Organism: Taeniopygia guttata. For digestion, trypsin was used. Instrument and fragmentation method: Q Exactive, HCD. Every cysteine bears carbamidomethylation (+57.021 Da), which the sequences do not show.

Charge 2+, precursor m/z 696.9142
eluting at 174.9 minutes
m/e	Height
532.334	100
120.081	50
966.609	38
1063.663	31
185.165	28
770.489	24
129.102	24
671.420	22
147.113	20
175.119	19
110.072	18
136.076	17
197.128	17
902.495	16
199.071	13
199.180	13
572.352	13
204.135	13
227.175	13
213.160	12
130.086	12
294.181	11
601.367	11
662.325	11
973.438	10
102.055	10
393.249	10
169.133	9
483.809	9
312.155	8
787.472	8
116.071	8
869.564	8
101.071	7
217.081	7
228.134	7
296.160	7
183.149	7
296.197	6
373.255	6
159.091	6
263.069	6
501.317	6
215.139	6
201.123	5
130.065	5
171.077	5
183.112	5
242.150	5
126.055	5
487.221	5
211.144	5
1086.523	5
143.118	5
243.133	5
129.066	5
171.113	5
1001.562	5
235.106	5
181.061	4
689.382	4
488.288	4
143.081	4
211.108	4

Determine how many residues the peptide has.
14 residues.

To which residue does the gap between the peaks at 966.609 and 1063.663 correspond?
gap=97.054; residue=proline (P); residue mass=97.053

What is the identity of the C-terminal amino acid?
It is arginine (R).

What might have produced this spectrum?
ESLPPVVVAAAALR
Certainty: 0.99

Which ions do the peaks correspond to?
102.055 a1
175.119 y1
199.071 b2-H2O
217.081 b2
242.150 internal VAA
294.181 internal PPV
296.197 internal PVV
312.155 b3-H2O
393.249 internal PPVV
483.809 y10++
501.317 y5
532.334 y11++
572.352 y6
671.420 y7
770.489 y8
869.564 y9
966.609 y10
1063.663 y11

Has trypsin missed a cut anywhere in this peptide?
No, none.

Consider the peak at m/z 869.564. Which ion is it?
m/z: 869.564 | Ion: y9 | Description: the last 9 residues (VVVAAAALR), charge 1+

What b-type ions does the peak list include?
b2.